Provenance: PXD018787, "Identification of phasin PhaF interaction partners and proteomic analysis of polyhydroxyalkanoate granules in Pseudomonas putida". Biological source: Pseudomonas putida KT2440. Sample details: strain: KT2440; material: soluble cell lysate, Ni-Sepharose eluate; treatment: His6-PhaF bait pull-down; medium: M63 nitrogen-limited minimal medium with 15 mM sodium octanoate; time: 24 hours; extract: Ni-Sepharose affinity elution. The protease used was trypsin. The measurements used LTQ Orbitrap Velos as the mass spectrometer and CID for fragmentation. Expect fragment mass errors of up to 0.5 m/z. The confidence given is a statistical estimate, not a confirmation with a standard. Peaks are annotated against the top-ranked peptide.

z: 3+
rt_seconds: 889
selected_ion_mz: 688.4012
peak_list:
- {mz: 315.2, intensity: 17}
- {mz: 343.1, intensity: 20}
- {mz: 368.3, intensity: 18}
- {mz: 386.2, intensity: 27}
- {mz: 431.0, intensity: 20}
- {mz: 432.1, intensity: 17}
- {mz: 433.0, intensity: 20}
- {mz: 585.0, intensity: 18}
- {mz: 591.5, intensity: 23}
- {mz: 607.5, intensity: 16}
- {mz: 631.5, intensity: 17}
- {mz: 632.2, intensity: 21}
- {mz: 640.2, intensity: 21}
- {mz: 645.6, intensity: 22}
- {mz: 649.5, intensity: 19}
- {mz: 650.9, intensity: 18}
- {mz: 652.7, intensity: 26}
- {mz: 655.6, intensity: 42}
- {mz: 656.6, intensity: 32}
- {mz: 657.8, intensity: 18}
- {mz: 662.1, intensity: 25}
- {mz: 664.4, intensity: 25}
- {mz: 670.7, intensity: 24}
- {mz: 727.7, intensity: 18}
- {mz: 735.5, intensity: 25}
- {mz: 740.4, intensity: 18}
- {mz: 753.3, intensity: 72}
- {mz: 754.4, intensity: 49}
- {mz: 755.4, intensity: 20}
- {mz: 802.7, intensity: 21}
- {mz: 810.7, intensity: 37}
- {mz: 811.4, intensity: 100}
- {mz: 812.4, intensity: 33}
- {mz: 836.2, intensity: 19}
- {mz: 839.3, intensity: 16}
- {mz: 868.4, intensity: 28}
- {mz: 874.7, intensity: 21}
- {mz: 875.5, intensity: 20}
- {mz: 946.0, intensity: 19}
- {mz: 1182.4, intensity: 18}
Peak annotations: 315.2 b4+; 368.3 y4-H2O+; 386.2 y4+; 607.5 y19+++; 655.6 b14++; 664.4 b8-H2O+; 735.5 y8-H2O+; 740.4 b16++; 753.3 y8+; 811.4 y17++; 946.0 y20++
Best match: TAAAKPAAKTAAEKPAAKPAAK
Match confidence: high
Molecular formula: C91H159N27O27
Monoisotopic mass: 2062.1899 Da
Share of listed intensity explained: 36%
Backbone bonds with an ion: 7 of 21
Stretches of unproven order: T1-A2, P6-K14, P15-A16, A17-K18, P19-K22